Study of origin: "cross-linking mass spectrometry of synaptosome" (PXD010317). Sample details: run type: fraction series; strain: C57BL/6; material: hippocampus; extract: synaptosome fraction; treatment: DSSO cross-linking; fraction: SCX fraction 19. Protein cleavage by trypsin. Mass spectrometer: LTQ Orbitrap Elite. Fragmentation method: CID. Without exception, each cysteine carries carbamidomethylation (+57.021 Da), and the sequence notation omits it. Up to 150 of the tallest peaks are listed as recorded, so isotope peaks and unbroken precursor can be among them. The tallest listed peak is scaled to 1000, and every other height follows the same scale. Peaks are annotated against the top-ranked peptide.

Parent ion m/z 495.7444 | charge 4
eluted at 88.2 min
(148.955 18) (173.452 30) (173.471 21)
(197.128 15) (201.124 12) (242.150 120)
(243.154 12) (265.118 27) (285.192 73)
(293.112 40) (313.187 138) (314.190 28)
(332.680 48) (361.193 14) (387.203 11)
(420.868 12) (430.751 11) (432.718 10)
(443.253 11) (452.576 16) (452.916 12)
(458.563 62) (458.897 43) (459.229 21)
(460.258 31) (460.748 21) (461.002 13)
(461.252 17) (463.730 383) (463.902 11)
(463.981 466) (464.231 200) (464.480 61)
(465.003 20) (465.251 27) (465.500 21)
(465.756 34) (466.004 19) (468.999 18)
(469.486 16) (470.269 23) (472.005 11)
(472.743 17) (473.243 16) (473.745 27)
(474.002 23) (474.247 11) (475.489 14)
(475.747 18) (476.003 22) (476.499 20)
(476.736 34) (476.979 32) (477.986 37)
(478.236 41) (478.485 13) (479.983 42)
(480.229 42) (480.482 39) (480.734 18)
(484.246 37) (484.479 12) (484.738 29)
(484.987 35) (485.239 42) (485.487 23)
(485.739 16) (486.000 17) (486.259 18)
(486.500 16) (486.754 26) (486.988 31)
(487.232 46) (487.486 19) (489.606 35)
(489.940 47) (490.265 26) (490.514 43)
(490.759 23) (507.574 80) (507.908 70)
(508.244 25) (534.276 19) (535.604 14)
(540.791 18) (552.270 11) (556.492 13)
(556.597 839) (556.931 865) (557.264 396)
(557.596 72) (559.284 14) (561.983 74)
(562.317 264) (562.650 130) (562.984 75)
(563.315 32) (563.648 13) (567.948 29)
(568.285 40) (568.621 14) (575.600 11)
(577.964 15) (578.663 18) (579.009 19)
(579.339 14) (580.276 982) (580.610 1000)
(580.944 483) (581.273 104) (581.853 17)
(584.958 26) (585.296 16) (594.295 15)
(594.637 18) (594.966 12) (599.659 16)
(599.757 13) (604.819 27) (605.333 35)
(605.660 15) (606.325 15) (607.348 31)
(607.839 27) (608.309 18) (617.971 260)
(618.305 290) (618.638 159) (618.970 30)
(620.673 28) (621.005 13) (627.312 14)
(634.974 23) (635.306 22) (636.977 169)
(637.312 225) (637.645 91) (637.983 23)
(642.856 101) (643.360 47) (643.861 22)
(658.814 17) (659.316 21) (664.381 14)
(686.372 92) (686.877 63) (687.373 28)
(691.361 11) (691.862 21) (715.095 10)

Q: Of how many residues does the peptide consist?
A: 18 residues in total.

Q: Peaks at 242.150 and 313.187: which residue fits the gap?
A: A difference of 71.037 is observed; it matches alanine (A), residue mass 71.037.

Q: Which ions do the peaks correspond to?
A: b(3)+ at 242.150; b(3)+ iso1 at 243.154; a(4)+ at 285.192; b(4)+ at 313.187; b(4)+ iso1 at 314.190; y(6)++ at 332.680; y(11)+++ at 420.868; y(8)++ at 432.718; y(12)+++ at 458.563; y(12)+++ iso1 at 458.897; y(12)+++ iso2 at 459.229; b(5)+ at 460.258; y(16)++++ at 463.730; y(16)++++ iso1 at 463.981; y(16)++++ iso2 at 464.231; y(16)++++ iso3 at 464.480; y(4)+ at 470.269; y(9)-NH3++ at 473.745; y(9)-NH3++ iso1 at 474.247; y(17)++++ at 477.986; y(17)++++ iso1 at 478.236; y(17)++++ iso2 at 478.485; y(13)+++ at 507.574; y(13)+++ iso1 at 507.908; y(13)+++ iso2 at 508.244; y(14)+++ at 556.597; y(14)+++ iso1 at 556.931; y(14)+++ iso2 at 557.264; y(14)+++ iso3 at 557.596; y(15)+++ at 580.276; y(15)+++ iso1 at 580.610; y(15)+++ iso2 at 580.944; y(15)+++ iso3 at 581.273; y(16)+++ at 617.971; y(16)+++ iso1 at 618.305; y(16)+++ iso2 at 618.638; y(16)+++ iso3 at 618.970; y(17)+++ at 636.977; y(17)+++ iso1 at 637.312; y(17)+++ iso2 at 637.645; y(17)+++ iso3 at 637.983; b(12)++ at 658.814; b(12)++ iso1 at 659.316

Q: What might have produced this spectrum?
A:
1. AGLAFM[+15.9949]LHCVAEGHPTPR (prob. 95%)